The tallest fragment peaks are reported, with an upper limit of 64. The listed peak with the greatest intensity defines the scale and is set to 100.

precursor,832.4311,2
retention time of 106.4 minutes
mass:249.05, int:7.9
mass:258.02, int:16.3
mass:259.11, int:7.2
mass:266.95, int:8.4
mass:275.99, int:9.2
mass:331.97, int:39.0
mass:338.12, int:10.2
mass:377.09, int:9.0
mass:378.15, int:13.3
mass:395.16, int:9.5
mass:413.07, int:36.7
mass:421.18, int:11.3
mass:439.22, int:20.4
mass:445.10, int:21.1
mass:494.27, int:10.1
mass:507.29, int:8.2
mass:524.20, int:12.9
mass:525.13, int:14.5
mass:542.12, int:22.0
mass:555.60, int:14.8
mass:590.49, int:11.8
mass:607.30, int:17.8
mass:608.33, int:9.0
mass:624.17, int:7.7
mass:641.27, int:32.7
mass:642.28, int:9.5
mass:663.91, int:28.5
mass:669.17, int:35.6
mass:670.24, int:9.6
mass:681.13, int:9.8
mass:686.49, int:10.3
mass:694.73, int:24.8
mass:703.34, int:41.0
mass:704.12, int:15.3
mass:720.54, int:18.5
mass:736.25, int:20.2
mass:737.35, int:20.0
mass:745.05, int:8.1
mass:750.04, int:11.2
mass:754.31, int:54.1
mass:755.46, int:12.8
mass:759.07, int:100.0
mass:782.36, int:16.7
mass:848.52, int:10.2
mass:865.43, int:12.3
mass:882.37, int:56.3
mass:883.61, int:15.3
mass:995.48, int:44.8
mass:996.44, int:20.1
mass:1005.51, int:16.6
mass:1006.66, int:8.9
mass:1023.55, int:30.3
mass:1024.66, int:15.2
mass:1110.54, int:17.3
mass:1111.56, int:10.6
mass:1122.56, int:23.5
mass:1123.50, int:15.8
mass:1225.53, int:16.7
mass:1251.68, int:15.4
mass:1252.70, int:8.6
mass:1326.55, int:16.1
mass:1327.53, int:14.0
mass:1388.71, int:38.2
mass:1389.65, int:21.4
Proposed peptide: (-17.03)-QLITDDLKLVEHQE (0.99)
Modified residues: cyclisation to pyroglutamate on the N-terminus; Elemental formula: C73H118N18O26; Intensity explained: 71%; Bond coverage: 12 of 13; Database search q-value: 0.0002; Protein's organism: Schizosaccharomyces pombe
Peak assignments: y2 275.99, y3 413.07, y4 542.12, y5 641.27, y6 754.31, y7 882.37, y8 995.48, y9 1110.54, y10 1225.53, y11 1326.55, y11^2 663.91, y12^2 720.54, b3 338.12, b4 439.22, b6 669.17, b7 782.36, b9 1023.55, b10 1122.56, b11 1251.68, b12 1388.71, b13^2 759.07, y2-18 258.02, y3-18 395.16, y4-18 524.20, y4-17 525.13, y5-17 624.17, y7-17 865.43, b4-18 421.18, b9-18 1005.51, y5 M+1 642.28, b6 M+1 670.24, y6 M+1 755.46, y8 M+1 996.44, b9-18 M+1 1006.66, b9 M+1 1024.66, y9 M+1 1111.56, b10 M+1 1123.50, b11 M+1 1252.70, y11 M+1 1327.53, b12 M+1 1389.65

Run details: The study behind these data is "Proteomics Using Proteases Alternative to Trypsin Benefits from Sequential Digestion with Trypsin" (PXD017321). In terms of species, the sample is from Schizosaccharomyces pombe OY26. The study compares proteases alternative to trypsin (elastase, AspN, GluC, chymotrypsin, proteinase K), alone or in sequential digestion with trypsin, for protein identification and sequence coverage in fission yeast whole cell lysates. The runs deposited here are replicate digests of one lysate with AspN or GluC. Recorded for this sample: strain: oy26; material: whole cell lysate; extract: in-gel digest with GluC. Digestion: Glu-C. Run on LTQ Orbitrap Elite, fragmented with CID. Fragment masses are of low resolution, good to about 0.5 m/z.